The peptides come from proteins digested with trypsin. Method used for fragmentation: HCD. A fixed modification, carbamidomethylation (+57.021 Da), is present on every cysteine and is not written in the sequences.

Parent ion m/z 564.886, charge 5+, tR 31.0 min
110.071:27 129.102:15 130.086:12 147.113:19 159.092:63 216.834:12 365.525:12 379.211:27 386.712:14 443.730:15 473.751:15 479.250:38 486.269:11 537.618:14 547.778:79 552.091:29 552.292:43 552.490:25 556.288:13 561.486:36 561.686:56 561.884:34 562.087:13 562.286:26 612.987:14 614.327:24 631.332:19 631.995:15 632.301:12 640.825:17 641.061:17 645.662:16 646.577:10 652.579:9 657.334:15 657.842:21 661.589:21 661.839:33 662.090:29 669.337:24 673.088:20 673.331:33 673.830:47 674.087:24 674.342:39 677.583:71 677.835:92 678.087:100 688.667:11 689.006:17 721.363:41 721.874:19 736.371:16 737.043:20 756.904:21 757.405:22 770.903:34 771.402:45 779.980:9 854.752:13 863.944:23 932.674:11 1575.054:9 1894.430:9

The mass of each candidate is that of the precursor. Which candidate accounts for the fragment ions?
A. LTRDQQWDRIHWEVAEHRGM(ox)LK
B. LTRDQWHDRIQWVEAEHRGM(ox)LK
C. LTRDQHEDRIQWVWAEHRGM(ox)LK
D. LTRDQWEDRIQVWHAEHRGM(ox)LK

Answer: D
b and y ions with a match: 10 for A, 11 for B, 10 for C and 19 for D.

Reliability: near certain, 99%
What each peak is: 110.07 -> H immonium; 129.10 -> y1-H2O; 130.09 -> y1-NH3; 147.11 -> y1; 159.09 -> W immonium; 365.53 -> y9+++; 379.21 -> y6++; 443.73 -> y7++; 479.25 -> y8++; 486.27 -> b4; 547.78 -> y9++; 552.09 -> precursor-CH4SO^5; 552.29 -> precursor-CH4SO^5 isotope; 552.49 -> precursor-CH4SO^5 2nd isotope; 561.49 -> precursor-NH3^5; 561.69 -> precursor-NH3^5 isotope; 561.88 -> precursor-NH3^5 2nd isotope; 562.09 -> precursor-NH3^5 3rd isotope; 614.33 -> b5; 631.33 -> y15+++; 632.30 -> y10-NH3++; 640.83 -> y10++; 645.66 -> b15+++; 657.33 -> b10++; 657.84 -> b10++ isotope; 674.34 -> y16+++; 688.67 -> b16+++; 689.01 -> b16+++ isotope; 721.36 -> b11++; 736.37 -> y17+++; 757.41 -> y6; 770.90 -> b12++; 771.40 -> b12++ isotope; 863.94 -> b13++